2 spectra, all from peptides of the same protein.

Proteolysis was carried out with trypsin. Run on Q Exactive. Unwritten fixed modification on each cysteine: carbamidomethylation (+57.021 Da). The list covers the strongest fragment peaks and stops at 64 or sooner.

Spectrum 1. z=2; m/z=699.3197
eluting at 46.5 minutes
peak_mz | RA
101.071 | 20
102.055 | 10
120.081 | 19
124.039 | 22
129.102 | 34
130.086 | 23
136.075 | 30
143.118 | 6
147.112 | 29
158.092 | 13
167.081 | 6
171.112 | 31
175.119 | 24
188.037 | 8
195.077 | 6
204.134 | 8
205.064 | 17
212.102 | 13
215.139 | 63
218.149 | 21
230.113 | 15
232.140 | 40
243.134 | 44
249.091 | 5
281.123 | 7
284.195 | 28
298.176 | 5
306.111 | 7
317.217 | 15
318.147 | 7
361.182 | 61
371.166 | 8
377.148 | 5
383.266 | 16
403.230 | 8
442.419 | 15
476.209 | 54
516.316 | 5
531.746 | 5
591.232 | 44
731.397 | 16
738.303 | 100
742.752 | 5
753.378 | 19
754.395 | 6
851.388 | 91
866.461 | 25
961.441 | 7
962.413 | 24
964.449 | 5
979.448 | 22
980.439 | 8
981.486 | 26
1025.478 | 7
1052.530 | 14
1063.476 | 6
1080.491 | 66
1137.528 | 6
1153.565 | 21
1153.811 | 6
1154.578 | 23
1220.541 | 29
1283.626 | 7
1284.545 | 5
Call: IGM(ox)TQLFDDEGR (0.99)
Matched peaks:
| m/z | ion |
|---|---|
| 101.071 | Imm-Q |
| 102.055 | Imm-E |
| 120.081 | Imm-F |
| 143.118 | a2 |
| 158.092 | y1-NH3 |
| 171.112 | b2 |
| 175.119 | y1 |
| 205.064 | int. GM(ox) |
| 212.102 | int. TQ-H2O |
| 230.113 | int. TQ |
| 232.140 | y2 |
| 249.091 | int. M(ox)T |
| 306.111 | int. GM(ox)T |
| 318.147 | b3 |
| 361.182 | y3 |
| 377.148 | int. M(ox)TQ |
| 476.209 | y4 |
| 531.746 | y9-H2O++ |
| 591.232 | y5 |
| 738.303 | y6 |
| 851.388 | y7 |
| 961.441 | y8-H2O |
| 962.413 | y8-NH3 |
| 979.448 | y8 |
| 1080.491 | y9 |
| 1284.545 | y11 |

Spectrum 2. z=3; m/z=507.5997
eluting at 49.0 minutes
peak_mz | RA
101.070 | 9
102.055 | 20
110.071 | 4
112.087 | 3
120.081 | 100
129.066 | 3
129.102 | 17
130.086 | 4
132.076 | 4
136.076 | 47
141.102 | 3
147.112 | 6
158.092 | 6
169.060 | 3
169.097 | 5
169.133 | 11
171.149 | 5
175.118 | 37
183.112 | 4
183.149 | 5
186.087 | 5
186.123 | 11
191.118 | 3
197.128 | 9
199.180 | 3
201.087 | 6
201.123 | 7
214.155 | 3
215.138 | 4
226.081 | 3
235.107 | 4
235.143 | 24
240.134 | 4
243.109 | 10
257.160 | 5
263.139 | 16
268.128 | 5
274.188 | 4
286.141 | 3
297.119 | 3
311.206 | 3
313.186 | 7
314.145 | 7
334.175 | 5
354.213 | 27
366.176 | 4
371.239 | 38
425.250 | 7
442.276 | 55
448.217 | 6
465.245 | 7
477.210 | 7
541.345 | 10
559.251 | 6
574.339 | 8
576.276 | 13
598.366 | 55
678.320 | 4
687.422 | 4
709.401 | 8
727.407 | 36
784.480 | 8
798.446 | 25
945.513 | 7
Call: VYANQFAEGVAPVR (0.99)
Matched peaks:
| m/z | ion |
|---|---|
| 101.070 | Imm-Q |
| 102.055 | Imm-E |
| 112.087 | Imm-R-NH3 |
| 120.081 | Imm-F |
| 136.076 | Imm-Y |
| 141.102 | int. AP-CO |
| 158.092 | y1-NH3 |
| 169.097 | int. AP |
| 169.133 | int. PV-CO |
| 175.118 | y1 |
| 186.087 | int. AN |
| 186.123 | y3++ |
| 197.128 | int. PV |
| 201.087 | int. AE |
| 235.107 | int. YA |
| 235.143 | a2 |
| 243.109 | int. NQ |
| 257.160 | y2-NH3 |
| 263.139 | b2 |
| 268.128 | int. EGV-H2O |
| 274.188 | y2 |
| 286.141 | int. EGV |
| 314.145 | int. ANQ |
| 334.175 | b3 |
| 354.213 | y3-NH3 |
| 371.239 | y3 |
| 425.250 | y4-NH3 |
| 442.276 | y4 |
| 448.217 | b4 |
| 477.210 | int. YANQ |
| 541.345 | y5 |
| 559.251 | b5-NH3 |
| 576.276 | b5 |
| 598.366 | y6 |
| 709.401 | y7-H2O |
| 727.407 | y7 |
| 798.446 | y8 |
| 945.513 | y9 |

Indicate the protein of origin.
Large ribosomal subunit protein uL3 (rplC, A0AA87NT12, Treponema medium).

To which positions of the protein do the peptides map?
IGMTQLFDDEGR (9-20), VYANQFAEGVAPVR (63-76).

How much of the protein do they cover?
26 of 208 residues (12%).